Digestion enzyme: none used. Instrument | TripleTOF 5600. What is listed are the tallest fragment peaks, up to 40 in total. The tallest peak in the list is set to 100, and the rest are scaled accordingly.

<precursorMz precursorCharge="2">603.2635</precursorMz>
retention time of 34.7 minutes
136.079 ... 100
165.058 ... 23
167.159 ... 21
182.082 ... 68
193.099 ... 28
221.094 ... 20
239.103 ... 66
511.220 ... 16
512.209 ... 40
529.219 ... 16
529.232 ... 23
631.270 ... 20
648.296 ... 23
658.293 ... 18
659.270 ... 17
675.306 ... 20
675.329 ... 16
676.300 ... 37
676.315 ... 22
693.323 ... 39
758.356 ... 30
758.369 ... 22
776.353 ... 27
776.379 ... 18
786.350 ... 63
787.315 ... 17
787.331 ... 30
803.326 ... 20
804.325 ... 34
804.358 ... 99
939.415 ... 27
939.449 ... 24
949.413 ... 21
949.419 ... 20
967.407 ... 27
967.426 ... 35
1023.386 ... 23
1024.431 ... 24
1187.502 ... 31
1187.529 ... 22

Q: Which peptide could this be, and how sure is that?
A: QERDFQYGY (prob. 99%)

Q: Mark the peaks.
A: 182.08 y1+, 239.10 y2+, 511.22 b4-H2O+, 512.21 b4-NH3+, 529.23 b4+, 658.29 b5-H2O+, 659.27 b5-NH3+, 676.30 b5+, 786.35 b6-H2O+, 787.33 b6-NH3+, 804.36 b6+, 949.42 b7-H2O+, 967.43 b7+, 1024.43 b8+